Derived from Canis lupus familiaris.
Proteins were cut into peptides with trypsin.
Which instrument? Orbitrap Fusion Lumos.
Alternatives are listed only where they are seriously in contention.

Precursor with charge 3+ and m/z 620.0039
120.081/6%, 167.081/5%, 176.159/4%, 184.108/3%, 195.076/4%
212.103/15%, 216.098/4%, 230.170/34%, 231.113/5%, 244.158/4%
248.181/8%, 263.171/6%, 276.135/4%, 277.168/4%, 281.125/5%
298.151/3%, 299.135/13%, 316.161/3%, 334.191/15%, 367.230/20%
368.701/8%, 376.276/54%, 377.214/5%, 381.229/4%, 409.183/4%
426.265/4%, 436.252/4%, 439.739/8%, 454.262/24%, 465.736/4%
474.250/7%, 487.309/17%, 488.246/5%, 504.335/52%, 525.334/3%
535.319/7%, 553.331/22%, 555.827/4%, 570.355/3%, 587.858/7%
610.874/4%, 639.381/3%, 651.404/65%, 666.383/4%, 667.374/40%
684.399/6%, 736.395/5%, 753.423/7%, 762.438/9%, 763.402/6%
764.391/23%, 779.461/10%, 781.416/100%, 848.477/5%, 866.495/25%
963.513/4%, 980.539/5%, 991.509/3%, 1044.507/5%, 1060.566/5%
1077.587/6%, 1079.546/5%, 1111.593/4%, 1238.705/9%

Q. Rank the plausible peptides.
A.
#1 [TMT6plex]-HSVNNPNSQFQK[TMT6plex] (almost certain)

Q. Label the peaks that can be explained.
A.
immonium F 120.081
int. NP-CO 184.108
int. NP 212.103
int. SQ 216.098
tag ion 230.170
y2-NH3^2+ 244.158
int. QF 276.135
b3^2+ 277.168
int. PNS-H2O 281.125
int. PNS 299.135
b4^2+ 334.191
b1 367.230
y1 376.276
a2 426.265
b2-H2O 436.252
b6^2+ 439.739
b2 454.262
y2-NH3 487.309
b7-NH3^2+ 488.246
y2 504.335
a3 525.334
b3-H2O 535.319
b3 553.331
a4 639.381
y3 651.404
b4 667.374
a5 753.423
y4-NH3 762.438
b5-H2O 763.402
b5-NH3 764.391
y4 779.461
b5 781.416
y5-H2O 848.477
y5 866.495
y6-NH3 963.513
y6 980.539
y7-NH3 1060.566
y7 1077.587
b8 1079.546

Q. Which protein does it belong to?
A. Sterol carrier protein 2 (A0A8C0MI77), residues 263 to 274 (not unique: other genes encoding it, 9).

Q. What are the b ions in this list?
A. b1, b2, b3, b4, b5, b6 and b8.

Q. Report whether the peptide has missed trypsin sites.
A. The peptide contains none.